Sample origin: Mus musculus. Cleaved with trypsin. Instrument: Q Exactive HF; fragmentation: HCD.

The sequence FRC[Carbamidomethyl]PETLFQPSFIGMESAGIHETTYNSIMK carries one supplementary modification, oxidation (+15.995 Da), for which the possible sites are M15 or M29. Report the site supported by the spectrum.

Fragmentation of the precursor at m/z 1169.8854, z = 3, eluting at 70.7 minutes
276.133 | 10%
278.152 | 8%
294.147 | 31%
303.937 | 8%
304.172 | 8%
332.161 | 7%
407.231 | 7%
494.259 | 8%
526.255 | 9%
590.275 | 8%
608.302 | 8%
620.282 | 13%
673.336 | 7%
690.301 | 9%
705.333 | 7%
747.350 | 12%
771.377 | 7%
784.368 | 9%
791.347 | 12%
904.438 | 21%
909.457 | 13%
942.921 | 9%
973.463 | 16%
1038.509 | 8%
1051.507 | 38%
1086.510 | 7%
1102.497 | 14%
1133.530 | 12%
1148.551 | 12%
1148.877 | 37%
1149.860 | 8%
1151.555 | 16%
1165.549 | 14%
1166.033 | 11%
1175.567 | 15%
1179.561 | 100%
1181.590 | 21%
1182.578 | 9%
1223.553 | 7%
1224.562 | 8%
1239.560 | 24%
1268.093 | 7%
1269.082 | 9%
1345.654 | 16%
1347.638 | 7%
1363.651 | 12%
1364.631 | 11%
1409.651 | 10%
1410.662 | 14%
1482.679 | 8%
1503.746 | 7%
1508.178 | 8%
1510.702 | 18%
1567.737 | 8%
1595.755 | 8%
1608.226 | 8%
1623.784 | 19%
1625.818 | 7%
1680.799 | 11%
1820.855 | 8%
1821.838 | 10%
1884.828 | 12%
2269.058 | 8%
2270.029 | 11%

The modification is on M29: FRC[Carbamidomethyl]PETLFQPSFIGMESAGIHETTYNSIM[Oxidation]K. The site that agrees with y2 at 294.147, y8 at 973.463 and y10 at 1239.560 is M29 and not M15.

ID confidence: very strong
Interpreted peaks: 276.133 is y2-H2O; 294.147 is y2; 304.172 is b2; 332.161 is int PSF; 407.231 is y3; 494.259 is y4; 526.255 is b8++; 590.275 is b9++; 608.302 is y5; 620.282 is y10++; 673.336 is y12-CH4SO++; 690.301 is b5; 705.333 is y12++; 747.350 is b12-NH3++; 771.377 is y6; 784.368 is y14++; 791.347 is b6; 904.438 is b7; 909.457 is y8-CH4SO; 942.921 is y17++; 973.463 is y8; 1038.509 is y9-CH4SO; 1051.507 is b8; 1102.497 is y9; 1148.551 is parent-CH4SO+++; 1148.877 is parent-CH4SO+++ iso1; 1151.555 is a9; 1175.567 is y10-CH4SO; 1179.561 is b9; 1239.560 is y10; 1268.093 is b22++; 1345.654 is b11-H2O; 1363.651 is b11; 1409.651 is y12; 1410.662 is y12 iso1; 1510.702 is b12; 1567.737 is y14; 1623.784 is b13; 1680.799 is b14; 1884.828 is y17; 2269.058 is b20